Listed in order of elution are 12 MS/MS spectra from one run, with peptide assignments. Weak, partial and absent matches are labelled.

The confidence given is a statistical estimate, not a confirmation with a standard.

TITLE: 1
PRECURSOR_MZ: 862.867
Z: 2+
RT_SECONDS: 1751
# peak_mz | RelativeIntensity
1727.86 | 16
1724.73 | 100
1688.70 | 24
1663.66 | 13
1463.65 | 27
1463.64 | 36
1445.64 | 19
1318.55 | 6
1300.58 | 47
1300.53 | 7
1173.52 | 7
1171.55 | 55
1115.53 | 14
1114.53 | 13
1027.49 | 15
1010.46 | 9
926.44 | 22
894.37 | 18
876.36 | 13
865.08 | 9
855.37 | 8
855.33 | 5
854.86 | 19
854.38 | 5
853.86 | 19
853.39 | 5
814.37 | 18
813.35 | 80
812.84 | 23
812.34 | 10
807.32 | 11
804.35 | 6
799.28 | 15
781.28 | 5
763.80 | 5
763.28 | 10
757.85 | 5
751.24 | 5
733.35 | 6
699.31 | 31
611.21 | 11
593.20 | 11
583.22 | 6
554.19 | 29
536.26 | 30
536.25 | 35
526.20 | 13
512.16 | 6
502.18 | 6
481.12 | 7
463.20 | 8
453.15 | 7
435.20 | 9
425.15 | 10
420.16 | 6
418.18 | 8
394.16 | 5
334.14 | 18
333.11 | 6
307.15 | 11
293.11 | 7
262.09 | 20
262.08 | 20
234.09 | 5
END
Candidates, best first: {"TC(+57.02)YEGSTINYTQC(+57.02)K": "99%"}
Order not fixed by the main ion series: C13-K14
Interpreted peaks: 234.09 a2, 262.09 b2, 293.11 int(YE), 307.15 y2, 418.18 y3-NH3, 425.15 b3, 435.20 y3, 453.15 int(C(+57.02)YE), 526.20 a4, 536.25 y4, 554.19 b4, 583.22 a5, 593.20 b5-H2O, 611.21 b5, 699.31 y5, 781.28 b7-H2O, 799.28 b7, 812.34 y13²⁺, 813.35 y6, 853.86 prec-H2O²⁺, 894.37 b8-H2O, 926.44 y7, 1010.46 y8-NH3, 1027.49 y8, 1114.53 y9, 1115.53 y9 isotope, 1171.55 y10, 1300.58 y11, 1445.64 y12-H2O, 1463.65 y12, 1724.73 prec

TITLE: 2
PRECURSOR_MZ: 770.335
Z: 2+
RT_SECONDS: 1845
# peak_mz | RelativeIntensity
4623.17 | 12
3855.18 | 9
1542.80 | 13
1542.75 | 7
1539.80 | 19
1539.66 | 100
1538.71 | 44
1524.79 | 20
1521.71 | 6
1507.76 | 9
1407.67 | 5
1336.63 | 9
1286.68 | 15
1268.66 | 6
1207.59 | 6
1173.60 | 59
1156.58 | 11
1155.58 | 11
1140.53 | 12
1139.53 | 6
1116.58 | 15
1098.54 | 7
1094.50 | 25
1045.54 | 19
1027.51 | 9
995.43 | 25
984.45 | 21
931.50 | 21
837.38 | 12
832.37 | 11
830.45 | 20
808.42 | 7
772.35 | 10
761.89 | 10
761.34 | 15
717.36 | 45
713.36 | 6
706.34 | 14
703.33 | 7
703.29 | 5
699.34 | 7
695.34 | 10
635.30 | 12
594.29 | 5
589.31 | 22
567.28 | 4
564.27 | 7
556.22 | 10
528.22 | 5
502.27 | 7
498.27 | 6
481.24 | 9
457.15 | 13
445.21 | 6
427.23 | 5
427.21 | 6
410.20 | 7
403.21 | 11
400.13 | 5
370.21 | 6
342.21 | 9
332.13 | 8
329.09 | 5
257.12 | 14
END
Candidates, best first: {"(-17.03)-QC(+57.02)GAGVFMAAHHDR": "99%"}
Order not fixed by the main ion series: Q1-G3, H12-R14
Interpreted peaks: 329.09 b3, 400.13 b4, 427.21 y3, 457.15 b5, 528.22 a6, 556.22 b6, 564.27 y4, 635.30 y5, 703.29 b7, 706.34 y6, 837.38 y7, 984.45 y8, 1140.53 y10, 1539.66 prec

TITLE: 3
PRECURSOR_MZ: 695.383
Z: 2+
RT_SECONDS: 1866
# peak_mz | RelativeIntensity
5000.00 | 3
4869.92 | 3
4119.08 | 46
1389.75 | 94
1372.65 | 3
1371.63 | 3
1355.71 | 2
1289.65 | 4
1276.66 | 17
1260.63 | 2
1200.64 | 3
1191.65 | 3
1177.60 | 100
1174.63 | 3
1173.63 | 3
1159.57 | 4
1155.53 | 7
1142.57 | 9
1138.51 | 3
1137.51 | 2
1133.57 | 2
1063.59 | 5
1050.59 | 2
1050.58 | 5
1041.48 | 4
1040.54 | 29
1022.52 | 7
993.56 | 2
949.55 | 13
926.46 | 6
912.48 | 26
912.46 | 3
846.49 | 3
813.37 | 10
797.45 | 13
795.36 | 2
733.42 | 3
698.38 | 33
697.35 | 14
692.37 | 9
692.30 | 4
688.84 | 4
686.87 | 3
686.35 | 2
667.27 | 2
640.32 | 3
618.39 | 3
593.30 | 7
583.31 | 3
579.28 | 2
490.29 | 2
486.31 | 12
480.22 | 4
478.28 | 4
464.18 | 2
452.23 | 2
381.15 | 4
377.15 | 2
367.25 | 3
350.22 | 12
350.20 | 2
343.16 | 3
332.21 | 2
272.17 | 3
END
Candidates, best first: {"IVHQDVPDTLPR": "99%"}
Order not fixed by the main ion series: P7-D8, T9-L10, P11-R12
Interpreted peaks: 272.17 y2, 332.21 b3-H2O, 343.16 int(QDV), 350.22 b3, 381.15 int(HQD), 478.28 b4, 480.22 int(VHQD), 486.31 y4, 583.31 y5-H2O, 593.30 b5, 686.87 prec-NH3²⁺, 692.37 b6, 698.38 y6, 797.45 y7, 912.48 y8, 1022.52 y9-H2O, 1040.54 y9, 1159.57 y10-H2O, 1177.60 y10, 1276.66 y11, 1389.75 prec

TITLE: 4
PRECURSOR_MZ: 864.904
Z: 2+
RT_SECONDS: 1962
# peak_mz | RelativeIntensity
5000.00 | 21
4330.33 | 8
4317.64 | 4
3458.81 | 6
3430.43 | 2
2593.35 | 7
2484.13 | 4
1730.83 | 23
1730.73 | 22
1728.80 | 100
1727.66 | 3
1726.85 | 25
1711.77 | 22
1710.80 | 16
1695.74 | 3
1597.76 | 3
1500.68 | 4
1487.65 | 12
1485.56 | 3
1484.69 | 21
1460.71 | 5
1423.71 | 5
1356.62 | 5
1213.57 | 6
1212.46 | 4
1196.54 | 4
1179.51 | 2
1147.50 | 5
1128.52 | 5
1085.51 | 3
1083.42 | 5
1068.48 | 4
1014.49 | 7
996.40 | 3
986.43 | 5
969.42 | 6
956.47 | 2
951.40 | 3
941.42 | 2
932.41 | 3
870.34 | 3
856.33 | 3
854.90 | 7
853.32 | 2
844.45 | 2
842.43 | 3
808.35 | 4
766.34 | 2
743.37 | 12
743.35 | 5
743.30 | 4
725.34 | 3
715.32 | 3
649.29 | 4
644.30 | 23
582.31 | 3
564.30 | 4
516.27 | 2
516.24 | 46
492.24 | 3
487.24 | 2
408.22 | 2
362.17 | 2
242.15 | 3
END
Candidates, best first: {"MIHSISQYYNTSER": "90%"}
Order not fixed by the main ion series: H3-I5, S6-Q7, Y8-N10, T11-R14
Interpreted peaks: 492.24 y4, 564.30 b5-H2O, 582.31 b5, 932.41 y7, 1147.50 y9, 1484.69 y12, 1597.76 y13, 1728.80 prec

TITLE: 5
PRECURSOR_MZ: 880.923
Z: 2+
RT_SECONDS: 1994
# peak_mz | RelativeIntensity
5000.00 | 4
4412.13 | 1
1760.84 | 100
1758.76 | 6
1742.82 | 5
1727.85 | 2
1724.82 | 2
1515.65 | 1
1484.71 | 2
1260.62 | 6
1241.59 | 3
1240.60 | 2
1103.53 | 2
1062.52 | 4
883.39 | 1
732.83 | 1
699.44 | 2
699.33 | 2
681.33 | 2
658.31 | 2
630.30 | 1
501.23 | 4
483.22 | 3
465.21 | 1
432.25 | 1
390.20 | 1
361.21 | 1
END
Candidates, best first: {"FELMHGTEQQQADVK": "90%"}
Order not fixed by the main ion series: F1-E2, G6-Q11, V14-K15
Interpreted peaks: 361.21 y3, 390.20 b3, 432.25 y4, 658.31 b5, 1103.53 y10, 1240.60 y11, 1484.71 y13, 1515.65 b13, 1760.84 prec

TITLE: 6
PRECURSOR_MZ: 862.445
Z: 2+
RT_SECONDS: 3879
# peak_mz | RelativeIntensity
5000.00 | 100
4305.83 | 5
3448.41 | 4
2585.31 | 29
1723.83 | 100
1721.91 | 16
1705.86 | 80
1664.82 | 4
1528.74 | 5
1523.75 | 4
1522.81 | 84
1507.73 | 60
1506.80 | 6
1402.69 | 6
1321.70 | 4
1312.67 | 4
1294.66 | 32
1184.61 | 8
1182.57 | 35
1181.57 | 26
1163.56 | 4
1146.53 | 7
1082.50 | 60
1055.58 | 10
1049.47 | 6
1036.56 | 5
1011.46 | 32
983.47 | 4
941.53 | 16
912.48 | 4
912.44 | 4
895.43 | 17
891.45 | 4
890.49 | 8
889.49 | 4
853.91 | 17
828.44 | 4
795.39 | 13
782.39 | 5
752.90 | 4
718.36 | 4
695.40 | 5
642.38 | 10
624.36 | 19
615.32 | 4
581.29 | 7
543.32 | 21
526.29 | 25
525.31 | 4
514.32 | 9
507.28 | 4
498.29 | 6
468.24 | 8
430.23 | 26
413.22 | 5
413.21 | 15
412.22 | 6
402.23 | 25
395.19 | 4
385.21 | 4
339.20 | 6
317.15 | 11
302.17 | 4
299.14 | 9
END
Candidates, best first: {"QSTIIVADTGDFESLK": "90%"}
Order not fixed by the main ion series: Q1-T3, G10-K16
Interpreted peaks: 299.14 b3-H2O, 302.17 int(STI), 317.15 b3, 402.23 a4, 412.22 b4-H2O, 413.21 b4-NH3, 430.23 b4, 525.31 b5-H2O, 526.29 b5-NH3, 543.32 b5, 624.36 b6-H2O, 642.38 b6, 695.40 b7-H2O, 795.39 y7, 828.44 b8, 853.91 prec-NH3²⁺, 912.48 b9-NH3, 1011.46 y9, 1082.50 y10, 1163.56 y11-H2O, 1181.57 y11, 1182.57 y11 isotope, 1294.66 y12

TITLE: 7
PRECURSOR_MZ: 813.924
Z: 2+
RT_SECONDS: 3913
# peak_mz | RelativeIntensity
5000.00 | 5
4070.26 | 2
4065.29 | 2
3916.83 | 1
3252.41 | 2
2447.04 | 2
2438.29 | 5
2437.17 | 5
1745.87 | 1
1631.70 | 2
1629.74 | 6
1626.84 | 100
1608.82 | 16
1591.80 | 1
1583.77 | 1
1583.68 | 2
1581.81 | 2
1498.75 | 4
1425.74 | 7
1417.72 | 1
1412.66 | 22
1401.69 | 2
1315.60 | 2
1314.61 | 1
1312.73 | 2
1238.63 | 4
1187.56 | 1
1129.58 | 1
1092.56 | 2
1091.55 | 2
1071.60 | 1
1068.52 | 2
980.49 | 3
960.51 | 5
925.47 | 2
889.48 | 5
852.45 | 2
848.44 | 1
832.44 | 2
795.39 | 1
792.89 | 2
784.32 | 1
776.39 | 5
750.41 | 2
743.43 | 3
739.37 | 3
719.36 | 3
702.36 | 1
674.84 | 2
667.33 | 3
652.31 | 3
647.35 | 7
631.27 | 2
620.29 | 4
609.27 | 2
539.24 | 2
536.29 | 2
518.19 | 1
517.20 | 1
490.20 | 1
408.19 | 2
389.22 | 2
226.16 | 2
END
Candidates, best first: {"KPYFMAIEPEFVR": "99%"}
Order not fixed by the main ion series: P9-R13
Interpreted peaks: 226.16 b2, 389.22 b3, 536.29 b4, 647.35 y5, 667.33 b5, 776.39 y6, 889.48 y7, 960.51 y8, 980.49 b8, 1091.55 y9, 1092.56 y9 isotope, 1238.63 y10, 1401.69 y11, 1498.75 y12, 1626.84 prec

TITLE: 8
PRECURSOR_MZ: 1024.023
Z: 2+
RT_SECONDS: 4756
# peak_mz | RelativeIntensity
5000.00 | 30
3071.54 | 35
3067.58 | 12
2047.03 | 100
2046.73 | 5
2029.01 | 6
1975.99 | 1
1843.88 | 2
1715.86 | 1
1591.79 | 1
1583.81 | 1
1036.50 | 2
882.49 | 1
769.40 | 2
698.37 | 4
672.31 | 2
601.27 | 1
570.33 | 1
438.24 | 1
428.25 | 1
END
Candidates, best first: {"APSSLLEALENHLAHMEGK": "90%"}
Order not fixed by the main ion series: P2-L5, L6-E7, N11-L13, M16-E17, G18-K19
Interpreted peaks: 438.24 b5-H2O, 601.27 y5, 672.31 y6, 698.37 b7, 769.40 b8, 882.49 b9, 1036.50 y9, 1583.81 b15, 1591.79 y14, 1843.88 b17, 1975.99 y18, 2047.03 prec

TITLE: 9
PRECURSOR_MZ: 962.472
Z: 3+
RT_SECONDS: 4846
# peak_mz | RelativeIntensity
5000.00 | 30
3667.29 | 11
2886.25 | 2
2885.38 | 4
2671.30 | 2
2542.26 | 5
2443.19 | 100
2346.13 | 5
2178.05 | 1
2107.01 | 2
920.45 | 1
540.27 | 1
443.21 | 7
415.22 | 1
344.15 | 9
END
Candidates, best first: {"DVEVPPAASSATSFVEQLHPEAYSPTR": "90%"}
Order not fixed by the main ion series: D1-V2, P6-A7, S9-H19, P20-R27
Interpreted peaks: 344.15 b3, 415.22 a4, 443.21 b4, 540.27 b5, 920.45 y8, 2107.01 y19, 2178.05 y20, 2346.13 y22, 2443.19 y23, 2542.26 y24, 2671.30 y25, 2885.38 prec

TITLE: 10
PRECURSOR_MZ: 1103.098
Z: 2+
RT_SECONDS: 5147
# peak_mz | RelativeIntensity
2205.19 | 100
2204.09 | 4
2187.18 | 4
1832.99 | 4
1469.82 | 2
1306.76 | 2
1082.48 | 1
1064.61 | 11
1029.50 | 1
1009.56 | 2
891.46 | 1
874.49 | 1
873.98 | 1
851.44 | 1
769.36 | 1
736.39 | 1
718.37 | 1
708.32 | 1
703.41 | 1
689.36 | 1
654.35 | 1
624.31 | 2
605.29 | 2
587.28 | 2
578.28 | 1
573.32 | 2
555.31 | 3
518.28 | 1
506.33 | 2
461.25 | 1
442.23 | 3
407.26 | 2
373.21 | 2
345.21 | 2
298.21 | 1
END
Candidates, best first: {"STAISLYYELPAKDFVFIK": "90%"}
Order not fixed by the main ion series: S1-I4, S5-L6, E9-L10, P11-F15, F17-K19
Interpreted peaks: 345.21 a4, 373.21 b4, 407.26 y3, 442.23 b5-H2O, 506.33 y4, 555.31 b6-H2O, 573.32 b6, 718.37 b7-H2O, 736.39 b7, 891.46 b16-NH3²⁺, 1064.61 y9, 1306.76 y11, 1469.82 y12, 1832.99 y15, 2205.19 prec

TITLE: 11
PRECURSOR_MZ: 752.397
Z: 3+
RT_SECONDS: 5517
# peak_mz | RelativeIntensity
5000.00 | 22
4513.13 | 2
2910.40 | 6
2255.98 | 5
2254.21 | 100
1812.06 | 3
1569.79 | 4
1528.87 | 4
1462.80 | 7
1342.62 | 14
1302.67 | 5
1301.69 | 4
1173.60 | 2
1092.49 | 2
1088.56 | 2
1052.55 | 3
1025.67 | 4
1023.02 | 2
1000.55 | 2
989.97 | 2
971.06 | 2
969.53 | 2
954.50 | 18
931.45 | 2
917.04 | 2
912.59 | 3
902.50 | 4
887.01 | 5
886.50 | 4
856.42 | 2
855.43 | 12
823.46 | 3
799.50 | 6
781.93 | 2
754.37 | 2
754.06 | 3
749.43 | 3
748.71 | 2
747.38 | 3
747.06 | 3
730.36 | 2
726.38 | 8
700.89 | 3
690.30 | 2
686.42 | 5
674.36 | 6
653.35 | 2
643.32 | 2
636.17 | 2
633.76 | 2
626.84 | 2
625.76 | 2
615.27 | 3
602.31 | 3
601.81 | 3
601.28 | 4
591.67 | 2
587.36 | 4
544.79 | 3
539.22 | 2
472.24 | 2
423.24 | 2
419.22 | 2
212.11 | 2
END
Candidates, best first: {"LFDKIDGIGENVVEFDFLGK": "90%"}
Order not fixed by the main ion series: L1-I8, G9-E10, V13-E14, F15-K20
Interpreted peaks: 544.79 b10²⁺, 601.81 b11²⁺, 602.31 b11²⁺ isotope, 726.38 y6, 902.50 b8, 954.50 y8, 1088.56 b10

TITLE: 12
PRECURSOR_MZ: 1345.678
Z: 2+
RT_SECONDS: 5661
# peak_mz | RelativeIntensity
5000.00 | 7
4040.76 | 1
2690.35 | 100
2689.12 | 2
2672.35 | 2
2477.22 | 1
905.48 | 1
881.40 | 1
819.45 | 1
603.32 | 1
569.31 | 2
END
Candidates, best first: {"NVEFIYDPLEEFLYVHIPHTSK": "60%"}
Interpreted peaks: 569.31 y5, 603.32 b5, 819.45 y7, 881.40 b7, 905.48 y15²⁺, 2477.22 y20, 2690.35 prec

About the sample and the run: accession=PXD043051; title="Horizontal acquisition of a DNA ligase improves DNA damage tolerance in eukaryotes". The sample comes from Adineta vaga. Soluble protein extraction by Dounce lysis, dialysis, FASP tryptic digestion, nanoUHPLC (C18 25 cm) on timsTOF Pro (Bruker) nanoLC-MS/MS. Sample conditions: material: whole animal soluble protein extract. Digestion was done with trypsin. Acquired on timsTOF Pro.